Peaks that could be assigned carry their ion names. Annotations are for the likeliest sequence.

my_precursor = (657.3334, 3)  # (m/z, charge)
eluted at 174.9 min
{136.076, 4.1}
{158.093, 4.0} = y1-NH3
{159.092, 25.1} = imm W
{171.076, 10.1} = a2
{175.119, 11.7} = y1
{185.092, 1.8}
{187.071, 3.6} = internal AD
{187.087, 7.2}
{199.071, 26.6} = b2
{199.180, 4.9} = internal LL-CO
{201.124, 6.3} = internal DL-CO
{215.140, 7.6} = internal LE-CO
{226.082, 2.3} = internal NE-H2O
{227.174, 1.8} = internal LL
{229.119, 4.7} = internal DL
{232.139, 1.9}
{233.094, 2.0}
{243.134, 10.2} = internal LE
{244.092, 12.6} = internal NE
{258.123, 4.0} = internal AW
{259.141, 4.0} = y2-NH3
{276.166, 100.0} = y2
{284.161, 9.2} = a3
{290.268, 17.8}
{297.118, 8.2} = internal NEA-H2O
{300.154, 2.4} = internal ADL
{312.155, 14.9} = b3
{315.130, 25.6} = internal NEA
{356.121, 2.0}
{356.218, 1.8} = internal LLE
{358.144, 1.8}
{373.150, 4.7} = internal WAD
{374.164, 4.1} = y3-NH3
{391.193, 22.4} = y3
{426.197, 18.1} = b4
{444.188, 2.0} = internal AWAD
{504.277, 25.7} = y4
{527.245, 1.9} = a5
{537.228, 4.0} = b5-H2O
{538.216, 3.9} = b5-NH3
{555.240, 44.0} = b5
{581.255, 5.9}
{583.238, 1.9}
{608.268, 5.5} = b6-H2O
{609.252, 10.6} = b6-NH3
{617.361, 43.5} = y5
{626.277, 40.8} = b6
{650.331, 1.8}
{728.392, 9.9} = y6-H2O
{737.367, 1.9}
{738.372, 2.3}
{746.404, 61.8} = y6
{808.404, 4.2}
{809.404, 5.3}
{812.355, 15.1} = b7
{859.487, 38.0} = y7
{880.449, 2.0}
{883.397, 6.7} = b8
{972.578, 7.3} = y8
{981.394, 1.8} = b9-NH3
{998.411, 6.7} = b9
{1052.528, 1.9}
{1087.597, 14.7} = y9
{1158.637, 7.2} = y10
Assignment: [Delta:H(2)C(2)]-DGLNEAWADLLELIDTR, fairly high
Modified residues: an acetaldehyde adduct on the N-terminus
Theoretical neutral mass: 1968.9793 Da
Mass error: -0.5 ppm
Backbone bonds with an ion: 15 of 16
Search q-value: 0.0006

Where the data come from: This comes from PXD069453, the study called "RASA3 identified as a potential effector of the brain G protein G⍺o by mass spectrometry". Species: Mus musculus. The sample: material: whole brain lysate immunoprecipitate; treatment: anti-Gαo IP, GTPγS; dose: 100 µM nucleotide; extract: gel plug in-gel tryptic digest. The peptides result from digestion with trypsin. What were the spectra measured on? Q Exactive Plus.